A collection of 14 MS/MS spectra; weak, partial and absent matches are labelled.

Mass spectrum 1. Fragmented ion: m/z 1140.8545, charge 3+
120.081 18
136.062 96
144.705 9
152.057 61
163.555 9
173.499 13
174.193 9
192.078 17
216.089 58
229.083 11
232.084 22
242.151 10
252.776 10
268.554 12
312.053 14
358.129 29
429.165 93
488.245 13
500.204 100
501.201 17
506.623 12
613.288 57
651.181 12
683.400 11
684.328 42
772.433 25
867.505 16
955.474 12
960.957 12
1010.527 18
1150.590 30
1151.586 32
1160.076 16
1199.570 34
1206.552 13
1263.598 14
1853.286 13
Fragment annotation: -
Top candidate: no confident match

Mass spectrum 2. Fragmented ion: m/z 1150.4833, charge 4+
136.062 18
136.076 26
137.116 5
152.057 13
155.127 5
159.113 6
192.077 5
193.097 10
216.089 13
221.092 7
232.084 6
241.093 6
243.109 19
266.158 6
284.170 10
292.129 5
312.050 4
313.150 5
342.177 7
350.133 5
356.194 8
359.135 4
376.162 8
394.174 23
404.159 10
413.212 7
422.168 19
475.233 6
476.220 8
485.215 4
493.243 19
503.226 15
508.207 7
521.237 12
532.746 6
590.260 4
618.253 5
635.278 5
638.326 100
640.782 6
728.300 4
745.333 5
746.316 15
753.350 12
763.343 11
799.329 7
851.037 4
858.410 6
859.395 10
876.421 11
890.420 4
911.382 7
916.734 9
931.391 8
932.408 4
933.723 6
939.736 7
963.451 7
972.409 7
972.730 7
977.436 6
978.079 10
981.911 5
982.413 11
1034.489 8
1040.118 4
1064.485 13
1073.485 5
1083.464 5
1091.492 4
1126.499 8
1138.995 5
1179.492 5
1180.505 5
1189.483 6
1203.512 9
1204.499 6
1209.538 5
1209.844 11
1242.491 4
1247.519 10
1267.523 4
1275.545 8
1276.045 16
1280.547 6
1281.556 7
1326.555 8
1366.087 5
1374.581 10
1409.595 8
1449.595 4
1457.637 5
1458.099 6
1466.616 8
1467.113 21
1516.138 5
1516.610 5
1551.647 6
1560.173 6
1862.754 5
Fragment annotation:
155.127,y1 +K(+8.01)
284.170,y2 +E
413.212,y3 +E
638.326,y5 +PQ
753.350,y6 +D
890.420,y7 +H
977.436,y8 +S
1064.485,y9 +S
532.746,y9 2+
1179.492,y10 +D
590.260,y10 2+
1280.547,y11 +T
640.782,y11 2+
931.391,y16 2+
981.911,y17 2+ +T
1138.995,y20 2+ +NSL
1203.512,y21 2+ +E
1275.545,y23 2+ +GS
1374.581,y25 2+ +PT
916.734,y25 3+
1458.099,y26 2+ +S(+79.97)
972.409,y26 3+
1466.616,y40 3+
422.168,b5
521.237,b6 +V
635.278,b7 +N
763.343,b8 +Q
876.421,b9 +L
963.451,b10 +S
1034.489,b11 +A
1091.492,b12 +G
137.116,y1-H2O
266.158,y2-H2O
1366.087,y25-NH3 2+
1449.595,y26-NH3 2+
1516.138,y28-H3PO4 2+
241.093,b4-H2O
404.159,b5-H2O
503.226,b6-H2O
618.253,b7-NH3
745.333,b8-H2O
746.316,b8-NH3
858.410,b9-H2O
859.395,b9-NH3
1073.485,b12-H2O
394.174,a5
493.243,a6
193.097,int GY-CO
221.092,int GY
243.109,int NQ
292.129,int AGY
342.177,int VNQ
350.133,int GYE
356.194,int NQL
136.076,imm(Y)
972.730,y26 3+ 13C
1180.505,y10 13C
1276.045,y23 2+ 13C
1281.556,y11 13C
Top candidate: GGSGYVNQLSAGYESVDS(+79.97)PTGSENSLTHQSNDTDSSHDPQEEK(+8.01) (0.90)

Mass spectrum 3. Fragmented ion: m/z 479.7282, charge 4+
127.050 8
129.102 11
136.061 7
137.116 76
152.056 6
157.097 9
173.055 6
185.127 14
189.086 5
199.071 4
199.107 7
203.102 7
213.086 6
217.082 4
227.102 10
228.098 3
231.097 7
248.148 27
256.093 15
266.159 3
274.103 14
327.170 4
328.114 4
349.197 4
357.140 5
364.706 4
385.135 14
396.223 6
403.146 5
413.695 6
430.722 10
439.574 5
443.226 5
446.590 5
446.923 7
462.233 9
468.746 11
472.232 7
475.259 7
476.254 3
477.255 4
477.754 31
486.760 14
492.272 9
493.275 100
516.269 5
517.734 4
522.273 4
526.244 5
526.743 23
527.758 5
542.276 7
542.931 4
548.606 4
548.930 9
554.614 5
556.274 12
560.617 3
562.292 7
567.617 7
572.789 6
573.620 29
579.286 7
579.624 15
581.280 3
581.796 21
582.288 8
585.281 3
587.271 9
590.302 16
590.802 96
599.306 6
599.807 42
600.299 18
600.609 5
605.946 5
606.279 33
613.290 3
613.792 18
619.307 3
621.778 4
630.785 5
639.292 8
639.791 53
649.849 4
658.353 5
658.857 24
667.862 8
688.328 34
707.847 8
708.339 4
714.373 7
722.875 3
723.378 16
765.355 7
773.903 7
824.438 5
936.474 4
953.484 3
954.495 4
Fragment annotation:
185.127,y1 +R(+10.01)
396.223,y3 +PN
493.275,y4 +P
413.695,y6 2+ +R(+10.01)S(+79.97)
526.743,y8 2+ +PE
639.791,y10 2+ +PE
707.847,y11 2+ +K(+8.01)
472.232,y11 3+
548.930,y13 3+ +TE
587.271,y14 3+ +D
606.279,y15 3+ +G
157.097,b2 +VG
475.259,y4-H2O
476.254,y4-NH3
562.292,y5-H3PO4
364.706,y6-H3PO4 2+
954.495,y8-H3PO4
477.754,y8-H3PO4 2+
517.734,y8-H2O 2+
542.276,y9-H3PO4 2+
590.802,y10-H3PO4 2+
630.785,y10-H2O 2+
658.857,y11-H3PO4 2+
723.378,y12-H3PO4 2+
773.903,y13-H3PO4 2+
129.102,a2
173.055,int GD
189.086,int DT-CO
199.071,int DT-H2O
199.107,int PE-CO
203.102,int TE-CO
213.086,int TE-H2O
217.082,int DT
227.102,int PE
231.097,int TE
248.148,int EK(+8.01)-H2O
256.093,int GDT-H2O
266.159,int EK(+8.01)
274.103,int GDT
403.146,int GDTE
619.307,int PEPER(+10.01)
708.339,y11 2+ 13C
Top candidate: VGDTEK(+8.01)PEPER(+10.01)S(+79.97)PPNR(+10.01) (0.99)

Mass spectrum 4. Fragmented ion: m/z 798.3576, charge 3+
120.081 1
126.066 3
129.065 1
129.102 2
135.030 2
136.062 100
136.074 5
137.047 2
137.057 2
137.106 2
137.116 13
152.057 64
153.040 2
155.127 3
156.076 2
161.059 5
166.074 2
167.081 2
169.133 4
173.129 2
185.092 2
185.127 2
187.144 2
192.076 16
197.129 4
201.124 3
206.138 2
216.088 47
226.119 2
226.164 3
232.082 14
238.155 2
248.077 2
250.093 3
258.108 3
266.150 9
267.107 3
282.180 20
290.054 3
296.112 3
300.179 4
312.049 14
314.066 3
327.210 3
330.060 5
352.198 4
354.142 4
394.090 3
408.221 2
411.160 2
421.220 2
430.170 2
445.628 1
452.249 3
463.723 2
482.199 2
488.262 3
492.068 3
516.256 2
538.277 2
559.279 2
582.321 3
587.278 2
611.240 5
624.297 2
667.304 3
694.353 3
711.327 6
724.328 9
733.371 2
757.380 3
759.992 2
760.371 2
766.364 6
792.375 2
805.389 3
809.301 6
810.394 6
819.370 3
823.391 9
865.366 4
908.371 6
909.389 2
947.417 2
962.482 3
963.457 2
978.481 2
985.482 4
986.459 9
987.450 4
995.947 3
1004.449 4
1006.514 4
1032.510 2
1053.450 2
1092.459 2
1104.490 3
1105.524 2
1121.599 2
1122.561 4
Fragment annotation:
185.127,y1 +R(+10.01)
282.180,y2 +P
809.301,y7
908.371,y8 +V
1104.490,y10 +PV
354.142,b3 +TDH
411.160,b4 +G
482.199,b5 +A
611.240,b6 +E
724.328,b7 +I
823.391,b8 +V
986.459,b9 +Y
1122.561,b10 +K(+8.01)
216.088,y3-H2O 2+
452.249,y4-H3PO4
267.107,y4-NH3 2+
624.297,y6-H3PO4
711.327,y7-H3PO4
810.394,y8-H3PO4
1006.514,y10-H3PO4
947.417,y16-H2O 2+
805.389,b8-H2O
1105.524,b10-NH3
694.353,b13-H3PO4 2+
258.108,int GAE
136.074,imm(Y)
909.389,y8 13C
987.450,b9 13C
Top candidate: TDHGAEIVYK(+8.01)S(+79.97)PVVSGDTS(+79.97)PR(+10.01) (0.85); alternatively TDHGAEIVYK(+8.01)S(+79.97)PVVSGDT(+79.97)SPR(+10.01) (0.05); alternatively TDHGAEIVYK(+8.01)S(+79.97)PVVS(+79.97)GDTSPR(+10.01) (0.05)

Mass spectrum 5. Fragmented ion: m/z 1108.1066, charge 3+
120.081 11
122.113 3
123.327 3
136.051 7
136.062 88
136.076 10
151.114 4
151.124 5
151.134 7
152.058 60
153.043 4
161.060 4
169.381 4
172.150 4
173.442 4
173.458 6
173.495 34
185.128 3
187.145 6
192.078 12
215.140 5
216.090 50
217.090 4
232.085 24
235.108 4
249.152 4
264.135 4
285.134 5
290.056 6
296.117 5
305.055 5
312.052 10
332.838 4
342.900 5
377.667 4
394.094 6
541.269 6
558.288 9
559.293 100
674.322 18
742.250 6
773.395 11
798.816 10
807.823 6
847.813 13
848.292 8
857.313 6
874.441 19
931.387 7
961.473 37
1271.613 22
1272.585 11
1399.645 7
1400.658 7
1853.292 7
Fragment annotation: -
Top candidate: unidentified

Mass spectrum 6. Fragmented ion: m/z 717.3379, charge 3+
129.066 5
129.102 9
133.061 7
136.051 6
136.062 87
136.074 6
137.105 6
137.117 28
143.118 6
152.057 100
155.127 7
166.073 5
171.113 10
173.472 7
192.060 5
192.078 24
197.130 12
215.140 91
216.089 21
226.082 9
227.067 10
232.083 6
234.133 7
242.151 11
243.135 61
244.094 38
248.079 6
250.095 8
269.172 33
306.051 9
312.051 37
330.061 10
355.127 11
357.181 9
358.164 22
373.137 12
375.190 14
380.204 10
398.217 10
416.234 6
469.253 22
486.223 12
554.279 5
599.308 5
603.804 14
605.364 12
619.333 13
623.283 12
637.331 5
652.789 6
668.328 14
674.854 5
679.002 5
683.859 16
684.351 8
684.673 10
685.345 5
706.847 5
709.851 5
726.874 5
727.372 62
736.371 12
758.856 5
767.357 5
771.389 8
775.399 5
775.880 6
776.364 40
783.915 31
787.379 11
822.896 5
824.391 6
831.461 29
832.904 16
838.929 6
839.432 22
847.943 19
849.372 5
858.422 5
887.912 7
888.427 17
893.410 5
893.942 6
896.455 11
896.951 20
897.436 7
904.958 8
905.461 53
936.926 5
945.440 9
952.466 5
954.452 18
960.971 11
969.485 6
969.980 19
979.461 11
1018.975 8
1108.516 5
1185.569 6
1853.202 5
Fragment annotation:
155.127,y1 +K(+8.01)
269.172,y2 +N
398.217,y3 +E
469.253,y4 +A
605.364,y5 +K(+8.01)
831.461,y7 +PE
416.234,y7 2+
668.328,y11 2+
776.364,y13 2+ +SE
832.904,y14 2+ +L
954.452,y16 2+ +DQ
1018.975,y17 2+ +E
243.135,b2 +LE
358.164,b3 +D
486.223,b4 +Q
599.308,b5 +L
137.117,y1-H2O
380.204,y3-H2O
619.333,y11-H3PO4 2+
683.859,y12-H3PO4 2+
727.372,y13-H3PO4 2+
767.357,y13-H2O 2+
783.915,y14-H3PO4 2+
824.391,y14-NH3 2+
847.943,y15-H3PO4 2+
888.427,y15-NH3 2+
905.461,y16-H3PO4 2+
945.440,y16-H2O 2+
969.980,y17-H3PO4 2+
215.140,a2
242.151,int QL
244.094,int DQ
355.127,int EDQ-H2O
357.181,int DQL
373.137,int EDQ
684.351,y12-H3PO4 2+ 13C
Top candidate: LEDQLSEGR(+10.01)NS(+79.97)PEK(+8.01)AENK(+8.01) (0.99)

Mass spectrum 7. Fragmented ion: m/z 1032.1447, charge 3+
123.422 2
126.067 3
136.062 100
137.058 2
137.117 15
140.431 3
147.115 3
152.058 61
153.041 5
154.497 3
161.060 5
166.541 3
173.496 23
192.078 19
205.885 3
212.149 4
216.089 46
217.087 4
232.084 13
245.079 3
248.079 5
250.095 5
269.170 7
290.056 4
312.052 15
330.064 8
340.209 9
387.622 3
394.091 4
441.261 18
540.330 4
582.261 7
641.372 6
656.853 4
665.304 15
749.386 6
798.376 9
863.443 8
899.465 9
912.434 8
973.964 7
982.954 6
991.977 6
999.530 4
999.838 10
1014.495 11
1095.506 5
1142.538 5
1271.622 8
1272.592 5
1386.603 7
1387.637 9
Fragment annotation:
212.149,y2 +GK(+8.01)
269.170,y3 +G
340.209,y4 +A
441.261,y5 +T
540.330,y6 +V
641.372,y7 +T
899.465,y9 +EE
1014.495,y10 +D
1142.538,y11 +Q
1271.622,y12 +E
1386.603,y13 +D
582.261,b5
1095.506,b9
798.376,b15 2+
912.434,b17 2+ +LD
137.117,y1-H2O
665.304,b6-H3PO4
749.386,b15-H3PO4 2+
863.443,b17-H3PO4 2+
991.977,b19-H3PO4 2+
Top candidate: K(+8.01)DSENT(+79.97)PVK(+8.01)GGTVADLDEQDEETVTAGGK(+8.01) (0.90); alternatively K(+8.01)DS(+79.97)ENTPVK(+8.01)GGTVADLDEQDEETVTAGGK(+8.01) (0.05)

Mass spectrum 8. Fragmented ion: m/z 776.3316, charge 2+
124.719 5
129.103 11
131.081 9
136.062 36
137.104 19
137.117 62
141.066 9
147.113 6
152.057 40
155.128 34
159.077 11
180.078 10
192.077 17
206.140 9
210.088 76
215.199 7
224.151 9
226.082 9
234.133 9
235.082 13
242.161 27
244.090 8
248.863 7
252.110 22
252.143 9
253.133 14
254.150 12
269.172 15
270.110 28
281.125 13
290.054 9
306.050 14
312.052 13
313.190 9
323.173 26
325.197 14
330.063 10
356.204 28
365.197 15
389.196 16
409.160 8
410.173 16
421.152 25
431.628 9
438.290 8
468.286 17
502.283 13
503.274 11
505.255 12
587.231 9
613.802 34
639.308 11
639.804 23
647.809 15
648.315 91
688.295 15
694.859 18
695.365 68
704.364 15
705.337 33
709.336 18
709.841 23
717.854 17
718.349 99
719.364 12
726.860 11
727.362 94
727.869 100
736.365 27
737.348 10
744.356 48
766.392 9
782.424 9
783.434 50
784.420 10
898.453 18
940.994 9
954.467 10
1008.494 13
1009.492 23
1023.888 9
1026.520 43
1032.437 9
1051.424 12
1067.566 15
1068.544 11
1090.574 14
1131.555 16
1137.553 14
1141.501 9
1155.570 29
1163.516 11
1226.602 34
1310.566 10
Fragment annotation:
155.128,y1 +K(+8.01)
269.172,y2 +N
356.204,y3 +S
503.274,y4 +F
783.434,y6 +NR(+10.01)
898.453,y7 +D
1026.520,y8 +Q
1155.570,y9 +E
1226.602,y10 +A
613.802,y10 2+
159.077,b2 +GT
137.117,y1-H2O
252.143,y2-NH3
766.392,y6-NH3
1008.494,y8-H2O
1009.492,y8-NH3
505.255,y8-NH3 2+
1137.553,y9-H2O
648.315,y11-H3PO4 2+
688.295,y11-H2O 2+
141.066,b2-H2O
131.081,a2
Top candidate: GTS(+79.97)AEQDNR(+10.01)FSNK(+8.01) (0.98)

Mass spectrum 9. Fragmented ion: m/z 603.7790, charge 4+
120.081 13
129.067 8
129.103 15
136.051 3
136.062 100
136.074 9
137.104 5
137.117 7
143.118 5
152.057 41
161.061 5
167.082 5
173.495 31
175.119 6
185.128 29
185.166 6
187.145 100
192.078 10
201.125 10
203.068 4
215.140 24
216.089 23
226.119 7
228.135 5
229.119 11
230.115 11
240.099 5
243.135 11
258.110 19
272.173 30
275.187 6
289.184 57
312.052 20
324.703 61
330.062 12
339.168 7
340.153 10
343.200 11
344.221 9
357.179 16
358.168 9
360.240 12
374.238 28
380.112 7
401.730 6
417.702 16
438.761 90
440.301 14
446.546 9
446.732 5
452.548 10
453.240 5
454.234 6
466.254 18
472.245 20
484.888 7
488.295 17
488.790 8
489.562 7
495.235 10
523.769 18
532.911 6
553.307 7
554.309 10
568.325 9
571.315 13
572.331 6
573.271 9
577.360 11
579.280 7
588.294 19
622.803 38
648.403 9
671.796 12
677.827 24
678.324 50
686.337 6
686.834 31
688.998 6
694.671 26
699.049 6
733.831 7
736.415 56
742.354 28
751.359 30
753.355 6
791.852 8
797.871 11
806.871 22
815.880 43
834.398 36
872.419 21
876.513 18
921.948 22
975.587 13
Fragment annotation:
185.128,y1 +R(+10.01)
344.221,y5 2+
401.730,y6 2+ +D
466.254,y7 2+ +E
523.769,y8 2+ +D
588.294,y9 2+ +E
671.796,y10 2+ +S(+79.97)
215.140,b2 +TI
343.200,b3 +Q
472.245,b4 +E
571.315,b5 +V
622.803,y10-H3PO4 2+
686.834,y11-H3PO4 2+
751.359,y12-H3PO4 2+
815.880,y13-H3PO4 2+
872.419,y14-H3PO4 2+
921.948,y15-H3PO4 2+
454.234,b4-H2O
553.307,b5-H2O
187.145,a2
579.280,prec-H3PO4 4+
339.168,int QEV-H2O
357.179,int QEV
Top candidate: TIQEVLEEQS(+79.97)EDEDR(+10.01)EAK(+8.01)R(+10.01) (0.99)

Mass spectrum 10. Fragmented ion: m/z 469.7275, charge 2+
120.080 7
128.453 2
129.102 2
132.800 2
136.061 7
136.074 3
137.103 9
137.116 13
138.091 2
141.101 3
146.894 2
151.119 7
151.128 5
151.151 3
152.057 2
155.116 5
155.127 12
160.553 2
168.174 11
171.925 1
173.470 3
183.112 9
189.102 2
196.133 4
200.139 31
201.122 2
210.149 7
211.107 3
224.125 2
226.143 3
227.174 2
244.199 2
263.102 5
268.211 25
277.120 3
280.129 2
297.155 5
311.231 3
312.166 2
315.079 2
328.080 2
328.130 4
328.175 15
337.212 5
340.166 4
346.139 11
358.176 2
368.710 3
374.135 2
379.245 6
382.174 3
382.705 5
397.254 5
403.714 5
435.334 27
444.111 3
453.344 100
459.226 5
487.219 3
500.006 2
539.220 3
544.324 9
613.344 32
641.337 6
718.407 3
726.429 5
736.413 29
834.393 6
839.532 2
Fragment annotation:
155.127,y1 +K(+8.01)
268.211,y2 +I
397.254,y3 +E
544.324,y4 +F
137.116,y1-H2O
379.245,y3-H2O
613.344,y5-H3PO4
726.429,y6-H3PO4
403.714,y6-H2O 2+
211.107,b2-NH3
297.155,b3-H3PO4
200.139,a2
444.111,int S(+79.97)FE
120.080,imm(F)
Top candidate: NLS(+79.97)FEIK(+8.01) (0.99)

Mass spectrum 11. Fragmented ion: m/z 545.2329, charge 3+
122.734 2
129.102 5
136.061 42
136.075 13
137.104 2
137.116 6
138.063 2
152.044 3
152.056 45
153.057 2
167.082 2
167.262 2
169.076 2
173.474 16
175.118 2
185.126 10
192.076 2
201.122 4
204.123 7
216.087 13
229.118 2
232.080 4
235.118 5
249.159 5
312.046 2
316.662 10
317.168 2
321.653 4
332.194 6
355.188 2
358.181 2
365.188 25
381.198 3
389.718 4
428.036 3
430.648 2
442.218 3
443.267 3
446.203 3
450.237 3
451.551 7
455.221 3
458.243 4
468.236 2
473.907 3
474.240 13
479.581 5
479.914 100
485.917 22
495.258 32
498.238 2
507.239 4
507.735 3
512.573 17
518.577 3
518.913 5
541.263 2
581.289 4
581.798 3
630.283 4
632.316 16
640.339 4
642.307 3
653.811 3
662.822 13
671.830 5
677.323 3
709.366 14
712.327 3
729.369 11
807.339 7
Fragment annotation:
185.126,y1 +R(+10.01)
332.194,y2 +F
495.258,y3 +Y
632.316,y4 +H
316.662,y4 2+
729.369,y5 +P
365.188,y5 2+
443.267,b3 +IYR(+10.01)
630.283,y9-H3PO4 2+
640.339,b5-H3PO4
807.339,b6-H3PO4
249.159,a2
512.573,prec-H3PO4 3+
136.075,imm(Y)
317.168,y4 2+ 13C
Top candidate: IYR(+10.01)S(+79.97)QS(+79.97)PHYFR(+10.01) (0.99)

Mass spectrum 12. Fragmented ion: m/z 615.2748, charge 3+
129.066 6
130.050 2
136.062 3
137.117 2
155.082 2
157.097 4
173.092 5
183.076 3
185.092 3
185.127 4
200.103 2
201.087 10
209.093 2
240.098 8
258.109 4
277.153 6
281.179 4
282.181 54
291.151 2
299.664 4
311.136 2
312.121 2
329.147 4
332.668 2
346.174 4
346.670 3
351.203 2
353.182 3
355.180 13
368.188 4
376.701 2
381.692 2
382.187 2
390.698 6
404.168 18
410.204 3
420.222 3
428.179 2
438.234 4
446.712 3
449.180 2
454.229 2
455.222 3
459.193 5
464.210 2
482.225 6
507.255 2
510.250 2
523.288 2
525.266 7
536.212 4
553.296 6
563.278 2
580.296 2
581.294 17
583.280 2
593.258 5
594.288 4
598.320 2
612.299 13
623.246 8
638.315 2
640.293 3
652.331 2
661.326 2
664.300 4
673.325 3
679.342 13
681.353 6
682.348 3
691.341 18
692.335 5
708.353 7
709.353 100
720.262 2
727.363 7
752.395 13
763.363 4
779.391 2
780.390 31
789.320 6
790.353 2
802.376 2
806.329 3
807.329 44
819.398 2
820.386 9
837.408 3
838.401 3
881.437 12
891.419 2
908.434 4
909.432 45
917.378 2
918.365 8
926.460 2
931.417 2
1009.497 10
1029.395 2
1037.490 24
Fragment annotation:
185.127,y1 +R(+10.01)
282.181,y2 +P
449.180,y3 +S(+79.97)
536.212,y4 +S
623.246,y5 +S
807.329,y7 +PS
404.168,y7 2+
353.182,b3 +ADR(+10.01)
482.225,b4 +E
581.294,b5 +V
291.151,b5 2+
709.353,b6 +Q
355.180,b6 2+
780.390,b7 +A
390.698,b7 2+
909.432,b8 +E
455.222,b8 2+
1037.490,b9 +Q
351.203,y3-H3PO4
438.234,y4-H3PO4
525.266,y5-H3PO4
612.299,y6-H3PO4
789.320,y7-H2O
837.408,y8-H3PO4
917.378,y8-H2O
918.365,y8-NH3
459.193,y8-H2O 2+
583.280,y11-H3PO4 2+
464.210,b4-H2O
563.278,b5-H2O
691.341,b6-H2O
346.174,b6-H2O 2+
346.670,b6-NH3 2+
763.363,b7-NH3
381.692,b7-H2O 2+
382.187,b7-NH3 2+
891.419,b8-H2O
454.229,a4
553.296,a5
681.353,a6
752.395,a7
881.437,a8
1009.497,a9
157.097,int PS-CO
173.092,int AE-CO
183.076,int AE-H2O
185.092,int PS
200.103,int QA
201.087,int AE
240.098,int EQ-H2O
258.109,int EQ
311.136,int QAE-H2O
329.147,int QAE
510.250,int DR(+10.01)EV
523.288,int R(+10.01)EVQ
682.348,a6 13C
692.335,b6-H2O 13C
Top candidate: ADR(+10.01)EVQAEQPSSSS(+79.97)PR(+10.01) (0.98)

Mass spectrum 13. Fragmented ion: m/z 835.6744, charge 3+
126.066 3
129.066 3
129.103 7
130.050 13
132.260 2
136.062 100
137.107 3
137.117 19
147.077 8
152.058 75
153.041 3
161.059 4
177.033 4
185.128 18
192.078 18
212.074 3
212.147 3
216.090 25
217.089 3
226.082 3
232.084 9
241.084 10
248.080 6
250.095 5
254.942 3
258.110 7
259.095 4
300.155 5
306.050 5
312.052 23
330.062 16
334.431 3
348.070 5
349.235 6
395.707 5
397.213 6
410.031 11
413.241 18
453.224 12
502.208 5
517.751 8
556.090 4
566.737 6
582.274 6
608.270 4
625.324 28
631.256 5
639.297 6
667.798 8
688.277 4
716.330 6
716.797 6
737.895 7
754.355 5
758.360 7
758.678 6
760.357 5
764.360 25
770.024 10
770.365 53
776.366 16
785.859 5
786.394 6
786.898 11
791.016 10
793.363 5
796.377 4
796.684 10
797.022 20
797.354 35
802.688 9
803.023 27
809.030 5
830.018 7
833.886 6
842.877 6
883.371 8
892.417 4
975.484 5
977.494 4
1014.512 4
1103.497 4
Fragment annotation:
185.128,y1 +R(+10.01)
300.155,y2 +D
413.241,y3 +L
625.324,y5 +PD
397.213,b3 +R(+10.01)TE
502.208,b8 2+
566.737,b9 2+ +E
631.256,b10 2+ +E
688.277,b11 2+ +N
716.797,b12 2+ +G
975.484,y9-H3PO4
395.707,b7-H3PO4 2+
453.224,b8-H3PO4 2+
517.751,b9-H3PO4 2+
582.274,b10-H3PO4 2+
639.297,b11-H3PO4 2+
667.798,b12-H3PO4 2+
716.330,b13-H3PO4 2+
803.023,prec-H3PO4 3+
830.018,prec-NH3 3+
Top candidate: R(+10.01)TEAR(+10.01)SS(+79.97)DEENGPPSS(+79.97)PDLDR(+10.01) (0.50); alternatively R(+10.01)TEAR(+10.01)S(+79.97)SDEENGPPSS(+79.97)PDLDR(+10.01) (0.30); alternatively R(+10.01)TEAR(+10.01)SS(+79.97)DEENGPPS(+79.97)SPDLDR(+10.01) (0.05); alternatively R(+10.01)T(+79.97)EAR(+10.01)SSDEENGPPSS(+79.97)PDLDR(+10.01) (0.05)

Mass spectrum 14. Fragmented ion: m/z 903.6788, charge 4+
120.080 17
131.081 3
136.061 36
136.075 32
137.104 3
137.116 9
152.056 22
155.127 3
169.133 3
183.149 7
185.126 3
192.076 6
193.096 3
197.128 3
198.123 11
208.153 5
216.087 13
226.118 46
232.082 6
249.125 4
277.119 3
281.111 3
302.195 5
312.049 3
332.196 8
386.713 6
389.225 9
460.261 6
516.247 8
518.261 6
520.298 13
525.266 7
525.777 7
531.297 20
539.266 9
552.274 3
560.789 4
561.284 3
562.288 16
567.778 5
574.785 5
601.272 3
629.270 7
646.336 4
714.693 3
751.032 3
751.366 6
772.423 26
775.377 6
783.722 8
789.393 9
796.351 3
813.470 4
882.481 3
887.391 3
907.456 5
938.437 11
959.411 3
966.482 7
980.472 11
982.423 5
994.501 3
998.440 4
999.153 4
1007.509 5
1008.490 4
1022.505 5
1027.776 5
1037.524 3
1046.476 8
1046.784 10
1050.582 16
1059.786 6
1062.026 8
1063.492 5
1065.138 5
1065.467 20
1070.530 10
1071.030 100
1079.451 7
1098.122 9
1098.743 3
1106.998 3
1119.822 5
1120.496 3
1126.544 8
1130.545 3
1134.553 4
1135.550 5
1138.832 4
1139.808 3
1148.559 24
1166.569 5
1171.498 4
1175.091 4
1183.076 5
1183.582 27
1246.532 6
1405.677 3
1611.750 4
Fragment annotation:
155.127,y1 +K(+8.01)
302.195,y2 +F
389.225,y3 +S
460.261,y4 +A
531.297,y5 +A
646.336,y6 +D
775.377,y7 +E
938.437,y8 +Y
1037.524,y9 +V
1134.553,y10 +P
567.778,y10 2+
1405.677,y13 +PSS
562.288,y15 3+ +R(+10.01)L
907.456,y16 2+ +E
1022.505,y18 2+ +TE
1071.030,y19 2+ +P
1183.582,y21 2+ +PQ
789.393,y21 3+
966.482,y26 3+
208.153,b2 +AK(+8.01)
1246.532,b11
137.116,y1-H2O
751.366,y14-NH3 2+
1062.026,y19-H2O 2+
1126.544,y20-NH3 2+
1175.091,y21-NH3 2+
520.298,b5-H3PO4
813.470,b8-H3PO4
980.472,b9-H3PO4
539.266,b10-H3PO4 2+
1148.559,b11-H3PO4
574.785,b11-H3PO4 2+
169.133,int PV-CO
197.128,int PV
198.123,int PQ-CO
226.118,int PQ
629.270,int PPVS(+79.97)PA
120.080,imm(F)
136.075,imm(Y)
Top candidate: AK(+8.01)TQT(+79.97)PPVS(+79.97)PAPQPTEER(+10.01)LPSSPVYEDAASFK(+8.01) (0.85); alternatively AK(+8.01)T(+79.97)QTPPVS(+79.97)PAPQPTEER(+10.01)LPSSPVYEDAASFK(+8.01) (0.15)

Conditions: Sample: Homo sapiens. MS used: Orbitrap Fusion.